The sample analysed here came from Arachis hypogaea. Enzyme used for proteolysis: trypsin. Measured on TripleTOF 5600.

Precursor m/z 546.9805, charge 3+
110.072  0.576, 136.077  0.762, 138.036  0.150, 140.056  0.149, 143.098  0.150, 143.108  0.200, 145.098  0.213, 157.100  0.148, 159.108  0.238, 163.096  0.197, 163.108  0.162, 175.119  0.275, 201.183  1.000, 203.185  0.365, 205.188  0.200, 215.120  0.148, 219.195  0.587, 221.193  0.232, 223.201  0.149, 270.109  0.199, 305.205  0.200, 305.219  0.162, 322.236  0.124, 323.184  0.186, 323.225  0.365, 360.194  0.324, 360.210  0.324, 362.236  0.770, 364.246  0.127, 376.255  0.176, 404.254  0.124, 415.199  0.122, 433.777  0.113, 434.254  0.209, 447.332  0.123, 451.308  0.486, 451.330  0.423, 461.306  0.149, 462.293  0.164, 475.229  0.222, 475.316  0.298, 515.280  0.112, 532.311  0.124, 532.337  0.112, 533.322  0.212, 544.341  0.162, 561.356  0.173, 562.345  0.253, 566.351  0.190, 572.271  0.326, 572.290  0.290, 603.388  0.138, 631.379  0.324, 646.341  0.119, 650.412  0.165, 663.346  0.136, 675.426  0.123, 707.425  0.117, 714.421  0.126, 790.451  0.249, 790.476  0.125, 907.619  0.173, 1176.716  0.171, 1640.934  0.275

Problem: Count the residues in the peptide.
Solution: 10 residues.

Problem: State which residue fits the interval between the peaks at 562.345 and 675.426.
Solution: The residue matching the gap of 113.081 is leucine or isoleucine (L/I), residue mass 113.084.

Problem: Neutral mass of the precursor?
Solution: Neutral mass: 1637.920 Da; formula: (m/z − 1.00728) × 3.

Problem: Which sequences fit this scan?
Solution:
1. [iTRAQ8plex]-GLSLDAQAQK[iTRAQ8plex]: firm

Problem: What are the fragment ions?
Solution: 362.236: b_1 | 451.308: y_1 | 475.316: b_2 | 562.345: b_3 | 790.451: b_5 | 305.205: tag ion | 561.356: y_2-H2O | 650.412: y_3 | 544.341: b_3-H2O | 675.426: b_4 | 447.332: a_2

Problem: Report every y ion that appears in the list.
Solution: y1 and y3.

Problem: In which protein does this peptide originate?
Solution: IQ domain-containing protein (Ahy_A02g005598, A0A445E7C0), residues 108 to 117 (other genes whose proteins hold it: 1).

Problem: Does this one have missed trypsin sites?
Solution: Missed cleavages: none.